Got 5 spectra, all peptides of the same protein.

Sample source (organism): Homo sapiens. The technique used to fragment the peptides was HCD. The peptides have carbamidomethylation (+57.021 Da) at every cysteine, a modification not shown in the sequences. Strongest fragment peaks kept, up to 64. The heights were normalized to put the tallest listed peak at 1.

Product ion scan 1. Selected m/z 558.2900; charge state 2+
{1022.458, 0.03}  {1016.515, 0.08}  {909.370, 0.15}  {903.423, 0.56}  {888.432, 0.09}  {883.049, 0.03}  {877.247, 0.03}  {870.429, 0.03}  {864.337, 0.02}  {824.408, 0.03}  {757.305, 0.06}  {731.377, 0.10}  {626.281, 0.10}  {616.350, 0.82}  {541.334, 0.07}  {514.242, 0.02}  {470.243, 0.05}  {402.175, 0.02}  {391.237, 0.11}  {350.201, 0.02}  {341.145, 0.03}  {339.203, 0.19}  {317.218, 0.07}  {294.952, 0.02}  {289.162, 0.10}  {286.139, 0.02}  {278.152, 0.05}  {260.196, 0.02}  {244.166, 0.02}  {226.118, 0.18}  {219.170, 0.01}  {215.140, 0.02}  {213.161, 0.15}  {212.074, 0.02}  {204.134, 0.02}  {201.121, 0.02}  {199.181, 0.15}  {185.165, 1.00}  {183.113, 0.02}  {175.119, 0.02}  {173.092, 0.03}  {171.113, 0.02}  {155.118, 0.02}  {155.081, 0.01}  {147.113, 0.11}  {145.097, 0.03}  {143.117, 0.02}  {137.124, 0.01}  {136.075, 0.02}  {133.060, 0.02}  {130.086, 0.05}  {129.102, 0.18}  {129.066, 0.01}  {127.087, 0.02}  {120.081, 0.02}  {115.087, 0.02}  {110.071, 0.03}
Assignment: VLGDDPQLMK - 99%
Identified fragments: 129.102: y1-18 | 130.086: y1-17 | 143.117: internal LG-28 | 147.113: y1 | 171.113: internal LG | 185.165: a2 | 213.161: b2 | 226.118: internal PQ | 278.152: y2 | 286.139: internal LGD | 339.203: internal PQL | 341.145: internal DPQ | 391.237: y3 | 470.243: internal PQLM | 616.350: y5 | 731.377: y6 | 903.423: y8 | 1016.515: y9

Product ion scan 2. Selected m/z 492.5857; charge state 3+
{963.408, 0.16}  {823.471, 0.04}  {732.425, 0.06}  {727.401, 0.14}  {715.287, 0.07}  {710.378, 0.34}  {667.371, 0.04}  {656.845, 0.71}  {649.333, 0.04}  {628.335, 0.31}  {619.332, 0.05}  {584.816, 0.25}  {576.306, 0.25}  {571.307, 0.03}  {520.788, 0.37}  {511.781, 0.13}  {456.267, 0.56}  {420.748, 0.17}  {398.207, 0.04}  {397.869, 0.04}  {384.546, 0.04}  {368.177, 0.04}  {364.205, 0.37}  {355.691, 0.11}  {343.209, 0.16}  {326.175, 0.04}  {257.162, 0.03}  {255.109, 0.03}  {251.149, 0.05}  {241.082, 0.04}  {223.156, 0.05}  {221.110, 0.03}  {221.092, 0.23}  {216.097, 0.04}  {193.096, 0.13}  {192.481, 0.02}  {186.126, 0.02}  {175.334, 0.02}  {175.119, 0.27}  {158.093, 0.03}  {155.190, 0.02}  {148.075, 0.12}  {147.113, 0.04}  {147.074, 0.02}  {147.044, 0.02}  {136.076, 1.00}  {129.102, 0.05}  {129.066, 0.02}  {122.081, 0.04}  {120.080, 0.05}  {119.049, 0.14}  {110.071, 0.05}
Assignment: YGSQEALPMRPAR - 99%
Identified fragments: 136.076: immonium Y | 158.093: y1-17 | 175.119: y1 | 193.096: a2 | 216.097: internal SQ | 221.092: b2 | 343.209: y3 | 355.691: y6-17^2 | 364.205: y6^2 | 420.748: y7^2 | 456.267: y8^2 | 511.781: y9-18^2 | 520.788: y9^2 | 576.306: y10-17^2 | 584.816: y10^2 | 619.332: y11-18^2 | 628.335: y11^2 | 656.845: y12^2 | 710.378: y6-17 | 727.401: y6

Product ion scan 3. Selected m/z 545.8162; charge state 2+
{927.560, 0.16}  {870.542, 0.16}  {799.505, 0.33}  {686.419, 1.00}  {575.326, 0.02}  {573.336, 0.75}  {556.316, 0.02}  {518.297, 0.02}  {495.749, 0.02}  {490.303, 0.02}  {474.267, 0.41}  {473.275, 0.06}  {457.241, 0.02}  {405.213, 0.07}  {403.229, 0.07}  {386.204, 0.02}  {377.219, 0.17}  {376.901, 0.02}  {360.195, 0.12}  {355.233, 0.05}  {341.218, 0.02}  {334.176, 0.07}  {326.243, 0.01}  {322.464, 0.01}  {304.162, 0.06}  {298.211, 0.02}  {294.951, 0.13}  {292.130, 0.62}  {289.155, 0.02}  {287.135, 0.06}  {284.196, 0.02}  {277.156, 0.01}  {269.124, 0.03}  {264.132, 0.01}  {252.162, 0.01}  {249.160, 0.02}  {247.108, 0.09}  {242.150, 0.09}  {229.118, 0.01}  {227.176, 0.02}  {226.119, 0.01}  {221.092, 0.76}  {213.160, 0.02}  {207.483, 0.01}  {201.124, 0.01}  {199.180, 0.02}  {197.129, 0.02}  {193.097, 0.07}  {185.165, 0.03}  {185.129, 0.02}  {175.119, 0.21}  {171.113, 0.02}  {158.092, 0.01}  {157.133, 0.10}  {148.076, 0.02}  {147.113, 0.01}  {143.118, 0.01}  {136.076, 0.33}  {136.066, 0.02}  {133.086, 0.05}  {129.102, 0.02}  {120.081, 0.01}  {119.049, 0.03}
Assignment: YGAILVAVER - 99%
Identified fragments: 136.076: immonium Y | 143.118: internal VA-28 | 157.133: internal AI-28 | 158.092: y1-17 | 171.113: internal VA | 175.119: y1 | 185.129: internal AI | 185.165: internal LV-28 | 193.097: a2 | 199.180: internal IL-28 | 201.124: internal VE-28 | 213.160: internal LV | 221.092: b2 | 227.176: internal IL | 229.118: internal VE | 242.150: internal GAI | 264.132: a3 | 284.196: internal LVA | 287.135: y2-17 | 292.130: b3 | 298.211: internal AIL | 304.162: y2 | 326.243: internal ILV | 355.233: internal GAIL | 377.219: a4 | 386.204: y3-17 | 403.229: y3 | 405.213: b4 | 457.241: y4-17 | 474.267: y4 | 490.303: a5 | 518.297: b5 | 573.336: y5 | 686.419: y6 | 799.505: y7 | 870.542: y8 | 927.560: y9

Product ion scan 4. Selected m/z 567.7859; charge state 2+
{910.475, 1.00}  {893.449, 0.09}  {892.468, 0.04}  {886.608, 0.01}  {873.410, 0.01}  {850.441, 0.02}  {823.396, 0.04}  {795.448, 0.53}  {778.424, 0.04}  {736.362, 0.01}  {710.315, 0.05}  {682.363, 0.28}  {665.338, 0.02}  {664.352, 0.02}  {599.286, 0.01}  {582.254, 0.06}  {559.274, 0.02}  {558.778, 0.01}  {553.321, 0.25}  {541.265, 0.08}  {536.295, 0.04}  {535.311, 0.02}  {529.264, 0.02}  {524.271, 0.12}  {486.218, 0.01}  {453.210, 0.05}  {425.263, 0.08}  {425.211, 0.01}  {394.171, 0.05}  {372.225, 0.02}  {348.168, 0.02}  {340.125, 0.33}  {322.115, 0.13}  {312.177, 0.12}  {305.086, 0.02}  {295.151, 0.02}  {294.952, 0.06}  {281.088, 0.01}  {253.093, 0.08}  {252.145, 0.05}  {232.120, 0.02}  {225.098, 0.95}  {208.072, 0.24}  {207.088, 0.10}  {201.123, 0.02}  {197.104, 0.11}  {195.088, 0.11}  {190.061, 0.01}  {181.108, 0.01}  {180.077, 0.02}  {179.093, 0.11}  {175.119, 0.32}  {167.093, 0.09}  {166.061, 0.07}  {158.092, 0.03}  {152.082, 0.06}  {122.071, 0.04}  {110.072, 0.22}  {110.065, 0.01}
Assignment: SHDLEQLHR - 99%
Identified fragments: 110.072: immonium H | 158.092: y1-17 | 175.119: y1 | 197.104: a2 | 207.088: b2-18 | 225.098: b2 | 253.093: internal HD | 295.151: y2-17 | 312.177: y2 | 322.115: b3-18 | 340.125: b3 | 425.263: y3 | 453.210: b4 | 486.218: internal DLEQ | 524.271: y8^2 | 535.311: y4-18 | 536.295: y4-17 | 553.321: y4 | 558.778: parent-18^2 | 559.274: parent-17^2 | 582.254: b5 | 664.352: y5-18 | 665.338: y5-17 | 682.363: y5 | 710.315: b6 | 778.424: y6-17 | 795.448: y6 | 823.396: b7 | 892.468: y7-18 | 893.449: y7-17 | 910.475: y7

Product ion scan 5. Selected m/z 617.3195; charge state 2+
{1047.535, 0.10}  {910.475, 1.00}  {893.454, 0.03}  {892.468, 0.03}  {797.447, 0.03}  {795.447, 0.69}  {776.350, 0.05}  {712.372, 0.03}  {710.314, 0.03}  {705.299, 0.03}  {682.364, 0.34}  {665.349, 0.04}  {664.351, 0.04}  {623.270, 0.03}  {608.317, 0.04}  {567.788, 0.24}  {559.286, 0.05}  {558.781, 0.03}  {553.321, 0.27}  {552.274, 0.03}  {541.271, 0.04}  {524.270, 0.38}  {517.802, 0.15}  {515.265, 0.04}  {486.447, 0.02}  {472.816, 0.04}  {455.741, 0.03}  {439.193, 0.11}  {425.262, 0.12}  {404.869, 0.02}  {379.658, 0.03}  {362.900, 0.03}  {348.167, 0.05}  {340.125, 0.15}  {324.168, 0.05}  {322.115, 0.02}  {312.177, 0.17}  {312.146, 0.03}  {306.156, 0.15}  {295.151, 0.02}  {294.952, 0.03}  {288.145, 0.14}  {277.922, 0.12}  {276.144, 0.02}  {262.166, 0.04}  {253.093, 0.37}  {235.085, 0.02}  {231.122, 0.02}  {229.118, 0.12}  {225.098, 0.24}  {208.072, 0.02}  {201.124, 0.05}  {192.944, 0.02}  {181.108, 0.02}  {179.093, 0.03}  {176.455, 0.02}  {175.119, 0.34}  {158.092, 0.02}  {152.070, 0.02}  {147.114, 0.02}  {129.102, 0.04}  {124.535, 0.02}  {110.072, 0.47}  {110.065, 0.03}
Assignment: VSHDLEQLHR - 99%
Identified fragments: 110.072: immonium H | 158.092: y1-17 | 175.119: y1 | 201.124: internal DL-28 | 225.098: internal SH | 229.118: internal DL | 253.093: internal HD | 295.151: y2-17 | 306.156: b3-18 | 312.177: y2 | 322.115: internal SHD-18 | 324.168: b3 | 340.125: internal SHD | 425.262: y3 | 439.193: b4 | 455.741: y7^2 | 515.265: y8-18^2 | 524.270: y8^2 | 552.274: b5 | 553.321: y4 | 558.781: y9-18^2 | 567.788: y9^2 | 608.317: parent-18^2 | 664.351: y5-18 | 682.364: y5 | 795.447: y6 | 892.468: y7-18 | 893.454: y7-17 | 910.475: y7 | 1047.535: y8

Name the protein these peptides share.
TAF6-like RNA polymerase II p300/CBP-associated factor-associated factor 65 kDa subunit 6L (TAF6L, Q9Y6J9).

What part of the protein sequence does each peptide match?
YGSQEALPMRPAR (83-95), VLGDDPQLMK (168-177), VSHDLEQLHR (206-215), SHDLEQLHR (207-215), YGAILVAVER (359-368).

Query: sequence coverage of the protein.
The peptides include 43 of the 622 residues of the protein (7%).